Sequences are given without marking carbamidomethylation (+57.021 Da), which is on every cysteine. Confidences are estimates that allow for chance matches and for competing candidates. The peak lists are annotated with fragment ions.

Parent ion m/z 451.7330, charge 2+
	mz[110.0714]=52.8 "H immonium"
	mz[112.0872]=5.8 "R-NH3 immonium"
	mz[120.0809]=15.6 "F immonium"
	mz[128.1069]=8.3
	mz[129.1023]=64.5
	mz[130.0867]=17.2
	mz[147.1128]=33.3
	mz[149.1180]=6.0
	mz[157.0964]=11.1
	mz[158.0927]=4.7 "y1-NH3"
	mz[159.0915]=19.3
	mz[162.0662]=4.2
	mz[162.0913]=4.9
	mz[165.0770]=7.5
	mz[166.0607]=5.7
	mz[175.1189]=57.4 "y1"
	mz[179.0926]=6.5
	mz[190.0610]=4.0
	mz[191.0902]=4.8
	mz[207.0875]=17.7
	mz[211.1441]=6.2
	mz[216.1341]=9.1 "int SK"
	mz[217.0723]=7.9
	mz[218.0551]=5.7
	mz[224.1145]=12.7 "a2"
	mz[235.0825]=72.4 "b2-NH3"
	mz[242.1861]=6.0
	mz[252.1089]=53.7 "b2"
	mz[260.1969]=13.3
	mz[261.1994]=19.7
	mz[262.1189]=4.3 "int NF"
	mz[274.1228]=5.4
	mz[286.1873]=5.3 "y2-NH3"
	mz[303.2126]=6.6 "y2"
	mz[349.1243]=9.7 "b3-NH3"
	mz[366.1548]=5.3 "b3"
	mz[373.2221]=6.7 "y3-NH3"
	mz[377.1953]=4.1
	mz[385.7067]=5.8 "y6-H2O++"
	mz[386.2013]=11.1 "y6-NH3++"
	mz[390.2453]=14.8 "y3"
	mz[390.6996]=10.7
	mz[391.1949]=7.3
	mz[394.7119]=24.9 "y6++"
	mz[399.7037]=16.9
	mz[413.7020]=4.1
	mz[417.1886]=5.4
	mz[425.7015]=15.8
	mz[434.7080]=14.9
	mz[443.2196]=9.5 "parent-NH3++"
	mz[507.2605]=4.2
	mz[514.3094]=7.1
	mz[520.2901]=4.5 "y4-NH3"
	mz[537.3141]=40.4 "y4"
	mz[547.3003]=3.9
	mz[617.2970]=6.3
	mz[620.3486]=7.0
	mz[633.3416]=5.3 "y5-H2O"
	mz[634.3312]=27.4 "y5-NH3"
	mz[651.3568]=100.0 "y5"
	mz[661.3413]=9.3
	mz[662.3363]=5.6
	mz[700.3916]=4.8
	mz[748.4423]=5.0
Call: NHNFSKR
Estimated confidence: secure
Molecular formula: C38H59N15O11; Theoretical neutral mass: 901.4518 Da; Precursor mass error: -0.4 ppm; Bonds covered: 6 of 6; Order taken from the database: none

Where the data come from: The sample: run type: standard. Peptide fragmentation: HCD. The peptides are synthetic standards.